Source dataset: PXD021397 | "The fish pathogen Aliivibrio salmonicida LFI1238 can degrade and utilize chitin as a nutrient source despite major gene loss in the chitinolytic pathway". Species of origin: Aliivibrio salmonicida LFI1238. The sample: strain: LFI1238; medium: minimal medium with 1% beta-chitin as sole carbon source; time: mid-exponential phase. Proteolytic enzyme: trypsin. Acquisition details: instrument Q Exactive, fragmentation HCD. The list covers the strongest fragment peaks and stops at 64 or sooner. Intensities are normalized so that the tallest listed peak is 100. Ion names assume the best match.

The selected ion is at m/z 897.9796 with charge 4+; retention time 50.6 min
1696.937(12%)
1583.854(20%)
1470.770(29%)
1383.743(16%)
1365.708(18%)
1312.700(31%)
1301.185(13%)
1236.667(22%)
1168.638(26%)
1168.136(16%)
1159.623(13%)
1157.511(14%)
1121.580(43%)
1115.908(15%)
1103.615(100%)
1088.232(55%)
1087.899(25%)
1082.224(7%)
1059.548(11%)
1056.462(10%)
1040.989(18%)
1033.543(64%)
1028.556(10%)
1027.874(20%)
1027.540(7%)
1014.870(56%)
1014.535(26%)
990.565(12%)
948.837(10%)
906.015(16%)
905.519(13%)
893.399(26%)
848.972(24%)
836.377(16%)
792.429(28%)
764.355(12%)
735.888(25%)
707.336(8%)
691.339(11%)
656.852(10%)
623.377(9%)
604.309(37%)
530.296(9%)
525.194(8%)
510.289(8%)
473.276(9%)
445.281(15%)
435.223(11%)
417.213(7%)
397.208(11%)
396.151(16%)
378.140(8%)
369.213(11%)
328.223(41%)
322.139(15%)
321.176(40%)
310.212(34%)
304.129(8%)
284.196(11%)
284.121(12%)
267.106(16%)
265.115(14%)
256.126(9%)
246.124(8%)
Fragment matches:
  321.176 y3 +SSK
  604.309 y5 +PW
  691.339 y6 +S
  1059.548 y10
  1312.700 y12 +PR
  656.852 y12++
  1383.743 y13 +A
  1470.770 y14 +S
  735.888 y14++
  1583.854 y15 +L
  792.429 y15++
  1696.937 y16 +L
  848.972 y16++
  905.519 y17++ +L
  990.565 y19++ +GL
  1103.615 y21++ +PE
  1168.136 y22++ +E
  1236.667 y23++ +H
  1301.185 y24++ +E
  1365.708 y25++ +E
  1014.535 y28+++ +PTI
  1033.543 y29+++ +G
  1087.899 y30+++ +Y
  1121.580 y31+++ +T
  328.223 b3 +LLT
  1159.623 y22-NH3++
  310.212 b3-H2O
  473.276 b4-H2O
  530.296 b5-H2O
  284.196 GLL internal
  304.129 TYG-H2O internal
  322.139 TYG internal
  369.213 GPTI internal
  378.140 EEH-H2O internal
  396.151 EEH internal
  397.208 PEGL internal
  435.223 LTYG internal
  510.289 PEGLL internal
  525.194 EEHE internal
  623.377 PEGLLL internal
  707.336 PTIEEH internal
  906.015 y17++ M+1
  1014.870 y28+++ M+1
  1088.232 y30+++ M+1
  1168.638 y22++ M+1
Assignment: LLTYGPTIEEHEPEGLLLLSAPRPGTISPWSSK
Conf.: 99%
Mods: none | Theoretical neutral mass: 3587.8875 Da | Intensity explained: 81% | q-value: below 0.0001 | Source protein: Phosphoribosylformylglycinamidine synthase (purL, B6EH08) | Residues: 57-89 | Taxon: Aliivibrio salmonicida | Order not shown by the fragments: P6-I8, P13-E14, G15-L16, P22-R23, P24-I27, P29-W30, S31-K33